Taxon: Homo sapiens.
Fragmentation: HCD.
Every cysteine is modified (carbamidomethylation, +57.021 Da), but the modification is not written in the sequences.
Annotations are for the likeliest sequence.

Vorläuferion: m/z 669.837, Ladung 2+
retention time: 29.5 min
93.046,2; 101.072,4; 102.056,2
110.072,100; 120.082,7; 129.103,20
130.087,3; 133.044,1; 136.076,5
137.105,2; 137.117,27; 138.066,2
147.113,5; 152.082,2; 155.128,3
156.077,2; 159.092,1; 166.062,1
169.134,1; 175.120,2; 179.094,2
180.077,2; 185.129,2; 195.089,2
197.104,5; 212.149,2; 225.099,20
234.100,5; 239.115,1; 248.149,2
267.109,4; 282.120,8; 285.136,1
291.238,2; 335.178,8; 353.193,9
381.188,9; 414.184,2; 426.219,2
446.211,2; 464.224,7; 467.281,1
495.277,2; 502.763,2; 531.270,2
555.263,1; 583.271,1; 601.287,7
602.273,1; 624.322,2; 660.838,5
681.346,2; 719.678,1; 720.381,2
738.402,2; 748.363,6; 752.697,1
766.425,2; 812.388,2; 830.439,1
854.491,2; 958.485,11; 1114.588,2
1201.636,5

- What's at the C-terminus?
  Lysine (K)

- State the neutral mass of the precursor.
  1337.659 Da, calculated as (m/z − 1.00728) × 2.

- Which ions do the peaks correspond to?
  147.113 (y1 +K) | 335.178 (y3 +GM) | 464.224 (y4 +E) | 601.287 (y5 +H) | 748.363 (y6 +F) | 958.485 (y8 +PI) | 1114.588 (y10 +GV) | 1201.636 (y11 +S) | 225.099 (b2 +HS) | 282.120 (b3 +G) | 381.188 (b4 +V) | 738.402 (b7 +PIF) | 502.763 (b9^2 +HE) | 531.270 (b10^2 +G) | 129.103 (y1-H2O) | 130.087 (y1-NH3) | 446.211 (y4-H2O) | 583.271 (y5-H2O) | 720.381 (b7-H2O) | 197.104 (a2) | 660.838 (precursor-H2O^2) | 239.115 (int(HE-CO)) | 267.109 (int(HE)) | 285.136 (int(FH)) | 414.184 (int(FHE)) | 495.277 (int(PIFH)) | 624.322 (int(PIFHE)) | 681.346 (int(PIFHEG)) | 102.056 (immonium E) | 110.072 (immonium H) | 120.082 (immonium F)

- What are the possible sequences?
  HSGVPIFHEGMK 99%